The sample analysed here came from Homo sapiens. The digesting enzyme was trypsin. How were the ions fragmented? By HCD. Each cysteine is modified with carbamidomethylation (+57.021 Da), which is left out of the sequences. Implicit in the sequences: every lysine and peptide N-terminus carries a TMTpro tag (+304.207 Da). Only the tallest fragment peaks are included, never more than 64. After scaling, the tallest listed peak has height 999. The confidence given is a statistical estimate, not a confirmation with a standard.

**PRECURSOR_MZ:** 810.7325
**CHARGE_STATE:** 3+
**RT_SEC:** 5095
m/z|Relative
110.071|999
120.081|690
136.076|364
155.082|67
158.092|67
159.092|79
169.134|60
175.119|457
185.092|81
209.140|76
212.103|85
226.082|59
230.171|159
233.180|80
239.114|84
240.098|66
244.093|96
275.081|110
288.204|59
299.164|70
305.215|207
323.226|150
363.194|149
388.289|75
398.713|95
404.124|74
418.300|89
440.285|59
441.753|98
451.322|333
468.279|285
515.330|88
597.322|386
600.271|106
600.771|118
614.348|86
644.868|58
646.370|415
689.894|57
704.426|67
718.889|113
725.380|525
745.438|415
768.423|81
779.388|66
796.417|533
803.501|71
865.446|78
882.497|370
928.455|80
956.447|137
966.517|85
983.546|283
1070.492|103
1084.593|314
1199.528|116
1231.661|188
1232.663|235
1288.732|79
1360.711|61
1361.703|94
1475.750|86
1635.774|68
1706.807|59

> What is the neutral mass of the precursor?
Computed: 2429.176 Da. Method: (m/z − 1.00728) × 3.

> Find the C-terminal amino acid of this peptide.
R = arginine.

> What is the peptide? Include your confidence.
YEQACNEFTTHVMNLLR
Estimated confidence: firm, 99%

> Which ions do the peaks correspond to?
110.071 (imm(H)); 120.081 (imm(F)); 136.076 (imm(Y)); 158.092 (y1-NH3); 175.119 (y1); 226.082 (internal NE-H2O); 239.114 (internal TH); 244.093 (internal NE); 275.081 (internal CN); 288.204 (y2); 305.215 (intact tag); 404.124 (internal CNE); 440.285 (a1); 441.753 (y7^2); 468.279 (b1); 515.330 (y4); 597.322 (b2); 646.370 (y5); 725.380 (b3); 745.438 (y6); 768.423 (a4); 779.388 (b4-NH3); 796.417 (b4); 882.497 (y7); 928.455 (a5); 956.447 (b5); 966.517 (y8-NH3); 983.546 (y8); 1070.492 (b6); 1084.593 (y9); 1199.528 (b7); 1231.661 (y10); 1232.663 (y10 isotope); 1360.711 (y11); 1361.703 (y11 isotope)

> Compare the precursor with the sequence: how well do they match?
Compared with the calculated m/z (810.7337), the error amounts to -1.5 ppm.

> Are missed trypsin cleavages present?
Count: 0.

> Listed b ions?
b1, b2, b3, b4, b5, b6 and b7.